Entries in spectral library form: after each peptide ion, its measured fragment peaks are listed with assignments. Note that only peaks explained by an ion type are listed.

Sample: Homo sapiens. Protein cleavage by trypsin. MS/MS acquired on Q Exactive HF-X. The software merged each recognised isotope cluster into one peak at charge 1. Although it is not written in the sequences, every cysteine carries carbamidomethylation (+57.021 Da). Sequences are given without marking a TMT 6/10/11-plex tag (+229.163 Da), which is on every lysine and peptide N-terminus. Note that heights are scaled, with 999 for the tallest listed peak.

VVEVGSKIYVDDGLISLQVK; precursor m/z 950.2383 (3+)
101.071 51 immonium Q
102.055 35 immonium E
136.076 131 immonium Y
173.129 27 internal IS-CO
183.113 21 internal IS-H2O
201.124 45 internal IS
229.119 30 internal VE
230.171 999 whole tag
242.151 23 internal LQ
301.245 209 a(1)+
329.183 25 internal SLQ
329.240 353 b(1)+
376.277 425 y(1)+
400.313 27 a(2)+
428.309 133 b(2)+
475.346 216 y(2)+
529.357 31 a(3)+
557.352 229 b(3)+
586.378 44 y(3)-NH3+
603.405 166 y(3)+
656.420 87 b(4)+
713.441 38 b(5)+
716.489 74 y(4)+
800.473 21 b(6)+
803.522 205 y(5)+
916.607 89 y(6)+
1086.712 136 y(8)+
1129.741 59 a(7)+
1157.734 212 b(7)+
1201.740 76 y(9)+
1242.823 65 a(8)+
1270.818 194 b(8)+
1316.765 55 y(10)+
1405.888 69 a(9)+
1415.835 26 y(11)+
1433.883 196 b(9)+
1504.957 31 a(10)+
1532.952 87 b(10)+
1578.898 45 y(12)+
1647.979 190 b(11)+
1763.006 246 b(12)+
1820.027 214 b(13)+
1905.117 102 a(14)+
1933.112 189 b(14)+
2046.198 76 b(15)+
2115.218 81 b(16)-H2O+
2133.227 53 b(16)+
2193.298 32 y(16)+
2292.365 29 y(17)+
2374.370 20 b(18)+
2421.410 24 y(18)+
2520.474 47 y(19)+
2848.714 414 prec+
Match confidence: 99%

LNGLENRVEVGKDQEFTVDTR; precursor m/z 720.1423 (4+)
101.071 47 immonium Q
102.055 53 immonium E
112.087 39 immonium R-NH3
120.081 138 immonium F
158.093 53 y(1)-NH3+
175.120 260 y(1)+
230.171 575 whole tag
259.141 43 y(2)-NH3+
276.168 999 y(2)+
315.260 38 a(1)+
343.256 71 b(1)+
514.322 21 b(3)+
530.319 19 internal GKD
627.405 47 b(4)+
756.447 60 b(5)+
995.479 42 y(8)+
1026.590 31 b(7)+
1752.898 28 y(13)+
1851.970 31 y(14)+
1883.083 302 b(13)+
2011.139 29 b(14)+
2122.111 47 y(16)+
2140.179 78 b(15)+
2287.254 47 b(16)+
2360.301 20 a(17)+
2388.302 46 b(17)+
2585.375 58 b(19)-NH3+
2602.398 624 b(19)+
2877.557 586 prec+
Match confidence: 99%

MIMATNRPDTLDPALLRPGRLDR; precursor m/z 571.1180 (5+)
104.053 54 immonium M
112.087 49 immonium R-NH3
141.103 70 internal PA-CO
157.109 15 y(1)-H2O+
158.093 22 y(1)-NH3+
169.098 86 internal PA
175.120 340 y(1)+
185.093 21 internal PD-CO
213.088 35 internal PD
230.171 134 whole tag
282.182 35 internal PAL
314.136 24 internal PDT
333.217 42 a(1)+
361.212 122 b(1)+
403.231 20 y(3)+
446.301 24 a(2)+
474.296 146 b(2)+
539.296 16 internal PGRLD
539.337 28 y(9)-H2O++
542.247 19 internal PDTLD
574.856 48 y(10)-H2O++
605.337 103 b(3)+
676.373 96 b(4)+
695.398 17 y(6)-H2O+
696.380 50 y(6)-NH3+
713.407 54 y(6)+
777.420 22 b(5)+
965.566 70 y(8)-NH3+
1019.574 19 a(7)+
1030.544 18 b(7)-NH3+
1047.568 60 b(7)+
1078.651 147 y(9)-NH3+
1095.677 20 y(9)+
1149.689 219 y(10)-NH3+
1166.713 42 y(10)+
1245.750 395 y(11)-H2O+
1259.647 366 b(9)+
1263.768 999 y(11)+
1332.701 51 a(10)+
1342.683 53 b(10)-H2O+
1360.697 127 b(10)+
1445.784 35 a(11)+
1473.784 48 b(11)+
1570.795 14 b(12)-H2O+
1588.807 513 b(12)+
2229.226 21 y(20)-H2O+
2360.264 17 y(21)-H2O+
2473.347 20 y(22)-H2O+
Match confidence: 99%

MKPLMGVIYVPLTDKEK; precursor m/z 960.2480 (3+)
102.055 17 immonium E
104.053 10 immonium M
136.076 127 immonium Y
169.134 11 internal VP-CO
183.150 35 internal PL-CO
197.129 14 internal VP
211.145 32 internal PL
230.171 501 whole tag
249.160 15 internal IY-CO
270.182 11 internal GVI
277.156 19 internal IY
333.217 17 a(1)+
361.211 49 b(1)+
376.277 130 y(1)+
399.208 14 internal PLMG
487.310 15 y(2)-H2O+
498.276 16 internal PLMGV
505.320 41 y(2)+
690.476 54 a(2)+
718.471 163 b(2)+
784.481 11 internal PLTDK
862.579 289 y(3)+
900.613 48 a(4)+
913.523 32 internal PLTDKE
928.608 79 b(4)+
977.606 52 y(4)+
1031.654 27 a(5)+
1059.646 138 b(5)+
1078.654 89 y(5)+
1116.670 514 b(6)+
1187.744 360 a(7)+
1191.741 40 y(6)+
1215.739 999 b(7)+
1270.779 30 y(7)-H2O+
1288.792 848 y(7)+
1300.830 70 a(8)+
1328.824 885 b(8)+
1387.861 91 y(8)+
1463.892 55 a(9)+
1491.888 348 b(9)+
1550.922 63 y(9)+
1590.956 84 b(10)+
1664.007 29 y(10)+
2518.529 13 y(16)+
Match confidence: 99%